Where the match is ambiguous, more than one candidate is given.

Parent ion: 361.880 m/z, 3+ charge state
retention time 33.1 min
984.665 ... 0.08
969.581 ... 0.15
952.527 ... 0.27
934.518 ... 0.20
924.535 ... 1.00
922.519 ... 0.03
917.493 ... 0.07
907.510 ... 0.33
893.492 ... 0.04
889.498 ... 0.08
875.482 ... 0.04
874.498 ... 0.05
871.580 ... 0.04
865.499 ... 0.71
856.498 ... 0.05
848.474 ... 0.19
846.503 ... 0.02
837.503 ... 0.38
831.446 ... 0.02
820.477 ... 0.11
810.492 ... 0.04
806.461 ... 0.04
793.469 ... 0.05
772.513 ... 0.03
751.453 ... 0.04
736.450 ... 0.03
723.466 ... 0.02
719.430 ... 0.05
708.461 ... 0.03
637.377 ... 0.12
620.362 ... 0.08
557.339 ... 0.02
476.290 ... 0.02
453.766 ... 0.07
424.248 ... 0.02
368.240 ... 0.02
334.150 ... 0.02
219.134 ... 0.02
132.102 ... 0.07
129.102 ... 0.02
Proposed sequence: NPRIRVESL - confident, 99%
Mods: none
Calculated mass: 1082.6196 Da
From protein: ATP-dependent RNA helicase DHX15 (DHX15, O43143)
Protein positions: 448-456
Taxon: Homo sapiens
Measured neutral mass: 1082.618 Da
Fragment ions:
984.665 ... 0.08 = unknown
969.581 ... 0.15 = y8
952.527 ... 0.27 = b8
934.518 ... 0.20 = b8-H2O
924.535 ... 1.00 = a8
922.519 ... 0.03 = unknown
917.493 ... 0.07 = unknown
907.510 ... 0.33 = unknown
893.492 ... 0.04 = unknown
889.498 ... 0.08 = unknown
875.482 ... 0.04 = unknown
874.498 ... 0.05 = unknown
871.580 ... 0.04 = unknown
865.499 ... 0.71 = b7
856.498 ... 0.05 = unknown
848.474 ... 0.19 = b7-NH3
846.503 ... 0.02 = unknown
837.503 ... 0.38 = a7
831.446 ... 0.02 = unknown
820.477 ... 0.11 = unknown
810.492 ... 0.04 = unknown
806.461 ... 0.04 = unknown
793.469 ... 0.05 = unknown
772.513 ... 0.03 = unknown
751.453 ... 0.04 = int PRIRVE
736.450 ... 0.03 = b6
723.466 ... 0.02 = unknown
719.430 ... 0.05 = b6-NH3
708.461 ... 0.03 = a6
637.377 ... 0.12 = unknown
620.362 ... 0.08 = b5-NH3
557.339 ... 0.02 = unknown
476.290 ... 0.02 = y8-H2O²⁺
453.766 ... 0.07 = unknown
424.248 ... 0.02 = b7-H2O²⁺
368.240 ... 0.02 = unknown
334.150 ... 0.02 = unknown
219.134 ... 0.02 = y2
132.102 ... 0.07 = y1
129.102 ... 0.02 = unknown

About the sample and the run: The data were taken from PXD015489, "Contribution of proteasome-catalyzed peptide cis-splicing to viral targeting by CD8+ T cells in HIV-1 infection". Organism(s): Homo sapiens. Sample details: strain: C8166; material: T cell line cells; treatment: uninfected; extract: HLA class I-bound peptides (W6/32 immunoprecipitation). The peptides went into the measurement without being digested by a protease. Data acquired on Orbitrap Fusion Lumos.